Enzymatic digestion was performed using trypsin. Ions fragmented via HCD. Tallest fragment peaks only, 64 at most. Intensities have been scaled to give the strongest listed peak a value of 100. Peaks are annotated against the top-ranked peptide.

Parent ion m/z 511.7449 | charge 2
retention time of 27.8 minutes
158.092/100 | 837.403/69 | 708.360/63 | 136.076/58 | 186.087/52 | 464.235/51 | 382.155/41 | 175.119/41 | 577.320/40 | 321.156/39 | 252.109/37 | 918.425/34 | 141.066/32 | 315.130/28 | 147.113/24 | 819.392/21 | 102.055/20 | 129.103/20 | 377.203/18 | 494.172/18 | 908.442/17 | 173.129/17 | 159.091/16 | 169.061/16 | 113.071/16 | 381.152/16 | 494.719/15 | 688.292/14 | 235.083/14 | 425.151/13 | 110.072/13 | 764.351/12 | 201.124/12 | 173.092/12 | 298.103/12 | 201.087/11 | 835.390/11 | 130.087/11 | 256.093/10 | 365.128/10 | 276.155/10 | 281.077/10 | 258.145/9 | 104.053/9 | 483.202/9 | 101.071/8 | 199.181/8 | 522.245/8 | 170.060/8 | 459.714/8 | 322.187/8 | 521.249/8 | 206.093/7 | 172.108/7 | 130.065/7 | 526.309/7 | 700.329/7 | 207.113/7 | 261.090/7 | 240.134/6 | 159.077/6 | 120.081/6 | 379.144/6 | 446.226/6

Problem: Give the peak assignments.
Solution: 147.113 is y1 +K, 276.155 is y2 +Q(+0.98), 377.203 is y3 +T, 464.235 is y4 +S, 577.320 is y5 +L, 708.360 is y6 +M, 837.403 is y7 +E, 908.442 is y8 +A, 186.087 is b2 +NA, 315.130 is b3 +E, 129.103 is y1-H2O, 130.087 is y1-NH3, 258.145 is y2-H2O, 446.226 is y4-H2O, 819.392 is y7-H2O, 169.061 is b2-NH3, 298.103 is b3-NH3, 158.092 is a2, 173.092 is AE-CO internal, 173.129 is LS-CO internal, 201.087 is AE internal, 201.124 is LS internal, 261.090 is EM internal, 102.055 is immonium E, 104.053 is immonium M

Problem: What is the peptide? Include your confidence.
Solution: NAEMLSTQ(+0.98)K 99%

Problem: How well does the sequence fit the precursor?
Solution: The computed m/z is 511.7448; the error is therefore +0.2 ppm.

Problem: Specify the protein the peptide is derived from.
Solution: Protein-glutamine gamma-glutamyltransferase Z (TGM7, Q96PF1), residues 322 to 330.

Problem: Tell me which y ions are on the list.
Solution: y1, y2, y3, y4, y5, y6, y7 and y8.